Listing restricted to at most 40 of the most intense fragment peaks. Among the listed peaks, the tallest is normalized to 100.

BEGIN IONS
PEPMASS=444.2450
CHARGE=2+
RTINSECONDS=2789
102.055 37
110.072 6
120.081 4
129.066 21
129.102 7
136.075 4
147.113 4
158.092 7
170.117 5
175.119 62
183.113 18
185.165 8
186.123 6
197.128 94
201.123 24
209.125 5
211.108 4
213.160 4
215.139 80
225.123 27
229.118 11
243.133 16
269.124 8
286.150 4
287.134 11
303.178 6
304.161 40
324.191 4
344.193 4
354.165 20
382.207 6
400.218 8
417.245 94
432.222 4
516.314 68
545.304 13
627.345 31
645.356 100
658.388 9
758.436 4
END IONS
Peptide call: EIEVLER (prob. 0.65); alternatively ELEVLER (prob. 0.30)
The sequence fits with Ile and with Leu.
Peaks accounted for (first sequence): a1 at 102.055 | y1-NH3 at 158.092 | y1 at 175.119 | internal VL-CO at 185.165 | internal EV-CO at 201.123 | internal EV-H2O at 211.108 | internal VL at 213.160 | a2 at 215.139 | b2-H2O at 225.123 | internal EV at 229.118 | b2 at 243.133 | y2-H2O at 286.150 | y2-NH3 at 287.134 | y2 at 304.161 | b3-H2O at 354.165 | y3-NH3 at 400.218 | y3 at 417.245 | y4 at 516.314 | y5-H2O at 627.345 | y5 at 645.356 | y6 at 758.436

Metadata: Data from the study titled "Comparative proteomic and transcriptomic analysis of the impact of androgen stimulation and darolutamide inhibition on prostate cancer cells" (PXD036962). Derived from Homo sapiens. The sample: strain: VCaP; material: prostate cancer cell line. The peptides come from proteins digested with trypsin. The fragmentation method was HCD, and the measurements were made on Q Exactive Plus.